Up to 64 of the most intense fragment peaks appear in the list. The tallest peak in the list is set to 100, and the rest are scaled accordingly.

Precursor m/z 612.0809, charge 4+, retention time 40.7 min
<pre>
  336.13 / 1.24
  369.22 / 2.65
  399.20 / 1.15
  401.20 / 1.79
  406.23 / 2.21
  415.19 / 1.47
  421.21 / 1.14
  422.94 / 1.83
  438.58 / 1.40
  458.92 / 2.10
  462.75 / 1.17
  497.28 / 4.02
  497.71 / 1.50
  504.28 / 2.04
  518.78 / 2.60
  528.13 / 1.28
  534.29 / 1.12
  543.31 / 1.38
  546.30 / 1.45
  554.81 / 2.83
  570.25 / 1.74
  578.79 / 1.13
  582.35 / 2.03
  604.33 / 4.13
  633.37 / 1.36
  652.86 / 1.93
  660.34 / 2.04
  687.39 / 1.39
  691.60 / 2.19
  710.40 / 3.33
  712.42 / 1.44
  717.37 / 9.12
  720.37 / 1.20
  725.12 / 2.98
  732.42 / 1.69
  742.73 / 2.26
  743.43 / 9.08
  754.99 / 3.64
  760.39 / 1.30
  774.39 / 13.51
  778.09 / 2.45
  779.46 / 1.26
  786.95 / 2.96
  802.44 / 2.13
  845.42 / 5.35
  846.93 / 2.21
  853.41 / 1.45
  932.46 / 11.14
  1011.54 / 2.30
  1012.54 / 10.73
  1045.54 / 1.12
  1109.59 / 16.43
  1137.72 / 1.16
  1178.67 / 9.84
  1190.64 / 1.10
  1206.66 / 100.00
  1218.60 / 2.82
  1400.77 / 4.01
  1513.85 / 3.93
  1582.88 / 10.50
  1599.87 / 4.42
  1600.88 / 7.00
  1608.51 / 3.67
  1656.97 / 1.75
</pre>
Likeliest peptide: REEAPSLRPVAPPISAGGYQPRP
Probability: 0.90
PTMs: none; Monoisotopic mass: 2444.2924 Da; Error: +0.8 ppm; Share of listed intensity explained: 60%; Cleavages seen: 10 of 22; Specificity: one end was not made by the enzyme
Marked peaks: 1206.66: b11, 774.39: y7, 932.46: y9, 1582.88: b15-H2O, 1178.67: a11, 717.37: y6, 1600.88: b15, 845.42: y8, 497.28: y4, 1400.77: b13, 1513.85: b14, 518.78: b9++, 660.34: y5, 415.19: b3, 534.29: b15+++, 1045.54: y10

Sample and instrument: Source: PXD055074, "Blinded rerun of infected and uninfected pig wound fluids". The sample analysed here came from Sus scrofa domesticus. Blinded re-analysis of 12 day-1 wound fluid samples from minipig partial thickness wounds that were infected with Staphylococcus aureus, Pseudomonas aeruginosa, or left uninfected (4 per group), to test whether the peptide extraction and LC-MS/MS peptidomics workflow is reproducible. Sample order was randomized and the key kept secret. Recorded for this sample: material: wound fluid from dressing; time: 24 hours post infection (day 1); extract: endogenous peptides (30 kDa filtrate). Digest: trypsin. Instrument for these spectra: timsTOF HT.